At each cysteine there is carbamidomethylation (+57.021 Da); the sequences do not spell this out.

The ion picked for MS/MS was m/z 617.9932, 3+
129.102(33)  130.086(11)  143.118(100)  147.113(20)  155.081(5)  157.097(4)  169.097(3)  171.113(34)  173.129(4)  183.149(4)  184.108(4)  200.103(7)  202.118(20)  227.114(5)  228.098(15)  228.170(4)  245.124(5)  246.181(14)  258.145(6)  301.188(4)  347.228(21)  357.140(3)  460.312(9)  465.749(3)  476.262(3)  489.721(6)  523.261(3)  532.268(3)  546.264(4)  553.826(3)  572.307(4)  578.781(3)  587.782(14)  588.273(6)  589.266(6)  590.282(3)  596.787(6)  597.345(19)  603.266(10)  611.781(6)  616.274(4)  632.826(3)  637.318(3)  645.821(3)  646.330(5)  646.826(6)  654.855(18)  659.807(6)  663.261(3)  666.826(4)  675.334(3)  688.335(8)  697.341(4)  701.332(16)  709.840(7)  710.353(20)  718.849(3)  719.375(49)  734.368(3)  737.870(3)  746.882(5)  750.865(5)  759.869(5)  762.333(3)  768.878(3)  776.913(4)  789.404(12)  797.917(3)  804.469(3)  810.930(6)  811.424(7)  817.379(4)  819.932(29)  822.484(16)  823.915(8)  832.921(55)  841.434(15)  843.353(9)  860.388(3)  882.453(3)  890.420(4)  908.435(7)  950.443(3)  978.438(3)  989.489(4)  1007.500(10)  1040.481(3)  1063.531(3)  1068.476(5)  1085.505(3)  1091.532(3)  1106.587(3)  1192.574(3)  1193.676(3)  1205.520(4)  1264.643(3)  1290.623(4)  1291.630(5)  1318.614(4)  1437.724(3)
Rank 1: AVSR(cit)EDSQRPGAHLTVK, high, 99%
Theoretical neutral mass: 1850.9599 Da; Precursor mass error: -1.1 ppm; Matched intensity: 53%; Backbone bonds with an ion: 11 of 16; Precursor neutral mass: 1850.958 Da
What each peak is: y1+ (147.113); y2+ (246.181); y3+ (347.228); y4+ (460.312); y8+ (822.484); y10++ (553.826); y11+ (1193.676); y11++ (597.345); y12++ (654.855); y13++ (719.375); y14++ (797.917); y15++ (841.434); b2+ (171.113); b3+ (258.145); y1-H2O+ (129.102); y1-NH3+ (130.086); y2-H2O+ (228.170); y8-H2O+ (804.469); y14-NH3++ (789.404); y15-NH3++ (832.921); y16-NH3++ (882.453); a2+ (143.118); internal-PG (155.081); internal-SR(cit)-H2O (227.114); internal-SR(cit) (245.124); internal-PGAHL (476.262)

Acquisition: Derived from Homo sapiens. Conditions of this sample: material: colon mucosa biopsy; clinical group: rheumatoid arthritis, gastrointestinal healthy; method: label-free LC-MS/MS, Q Exactive Plus, positive DDA. For digestion, trypsin was used. The method of fragmentation was HCD.